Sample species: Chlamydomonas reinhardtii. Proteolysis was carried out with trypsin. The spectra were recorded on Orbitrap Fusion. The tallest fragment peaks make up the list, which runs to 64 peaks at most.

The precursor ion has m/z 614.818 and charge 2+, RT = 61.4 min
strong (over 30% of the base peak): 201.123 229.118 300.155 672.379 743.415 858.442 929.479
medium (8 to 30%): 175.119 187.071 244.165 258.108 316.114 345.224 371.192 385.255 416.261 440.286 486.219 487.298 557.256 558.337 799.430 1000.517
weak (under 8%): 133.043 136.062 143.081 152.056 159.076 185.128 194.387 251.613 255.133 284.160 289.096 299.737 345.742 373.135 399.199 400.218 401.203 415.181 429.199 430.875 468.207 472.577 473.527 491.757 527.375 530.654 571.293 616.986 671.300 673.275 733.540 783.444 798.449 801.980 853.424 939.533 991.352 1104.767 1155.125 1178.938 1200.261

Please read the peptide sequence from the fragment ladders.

At charge 2+, a precursor m/z of 614.818 gives a neutral mass of 1227.621 Da.

y series | from C-terminus | start H2O + H+ (19.018):
y1 175.119: +156.101 = R
y3 345.224: +170.105 = a gap, perhaps A + V, or G + L/I
y4 416.261: +71.037 = A
y5 487.298: +71.037 = A
y6 558.337: +71.039 = A
y ion 672.379: +114.042 = tentatively N, or G + G
y ion 743.415: +71.036 = A
y ion 858.442: +115.027 = D
y ion 929.479: +71.037 = A
y ion 1000.517: +71.038 = A
Mass difference, last y ion to MH+: 228.11 = a gap, perhaps D + L/I, or E + V, or M + P

b ions: N-terminus first, starting mass one proton (1.007):
b2 229.118: +228.111 = a gap, perhaps D + L/I, or E + V, or M + P
b3 300.155: +71.037 = A
b4 371.192: +71.037 = A
b5 486.219: +115.027 = D
b6 557.256: +71.037 = A
b ion 671.300: +114.044 = tentatively N, or G + G

Combined: (228.111 Da)AADA(114.044 Da)AAA(170.105 Da)R. These steps give only the mass of each gap.

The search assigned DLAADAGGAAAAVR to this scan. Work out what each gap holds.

- DL: calculated 228.111, observed 228.111
- GG: calculated 114.043, observed 114.044
- AV: calculated 170.106, observed 170.105
The whole peptide comes to 1227.621 Da, against 1227.621 measured.

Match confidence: 99%
Peak identities: 175.119 (y1); 345.224 (y3); 416.261 (y4); 487.298 (y5); 558.337 (y6); 672.379 (y8); 743.415 (y9); 858.442 (y10); 929.479 (y11); 1000.517 (y12); 229.118 (b2); 300.155 (b3); 371.192 (b4); 486.219 (b5); 557.256 (b6); 671.300 (b8); 491.757 (y12-H2O(2+)); 468.207 (b5-H2O); 201.123 (a2); 143.081 (int. AA); 159.076 (int. AD-CO); 185.128 (int. LA); 187.071 (int. AD); 258.108 (int. AAD)